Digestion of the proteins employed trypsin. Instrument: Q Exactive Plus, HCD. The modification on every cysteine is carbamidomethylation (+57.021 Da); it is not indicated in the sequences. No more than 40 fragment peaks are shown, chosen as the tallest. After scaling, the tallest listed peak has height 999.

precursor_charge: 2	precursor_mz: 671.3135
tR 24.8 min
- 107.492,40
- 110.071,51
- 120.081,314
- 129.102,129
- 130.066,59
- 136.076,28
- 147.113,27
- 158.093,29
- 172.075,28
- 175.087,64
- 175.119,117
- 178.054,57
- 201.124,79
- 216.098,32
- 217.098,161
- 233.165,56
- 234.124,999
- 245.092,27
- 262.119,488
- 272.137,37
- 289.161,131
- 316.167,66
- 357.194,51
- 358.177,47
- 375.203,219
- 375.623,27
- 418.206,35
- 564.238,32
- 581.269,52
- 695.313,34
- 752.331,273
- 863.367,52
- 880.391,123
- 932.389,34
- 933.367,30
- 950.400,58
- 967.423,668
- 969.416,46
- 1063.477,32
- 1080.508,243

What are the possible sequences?
NFISQGNYENR, 99%

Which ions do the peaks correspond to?
120.081 imm F, 136.076 imm Y, 158.093 y1-NH3, 175.119 y1, 201.124 internal IS, 216.098 internal SQ, 234.124 a2, 245.092 b2-NH3, 262.119 b2, 272.137 y2-NH3, 289.161 y2, 357.194 b3-H2O, 358.177 b3-NH3, 375.203 b3, 418.206 y3, 564.238 y4-NH3, 581.269 y4, 695.313 y5, 752.331 y6, 863.367 y7-NH3, 880.391 y7, 950.400 y8-NH3, 967.423 y8, 1063.477 y9-NH3, 1080.508 y9

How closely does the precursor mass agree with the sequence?
The calculated value is m/z 671.3127, and the resulting error is +1.1 ppm.

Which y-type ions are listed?
y1, y2, y3, y4, y5, y6, y7, y8 and y9.

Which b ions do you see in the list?
b2 and b3.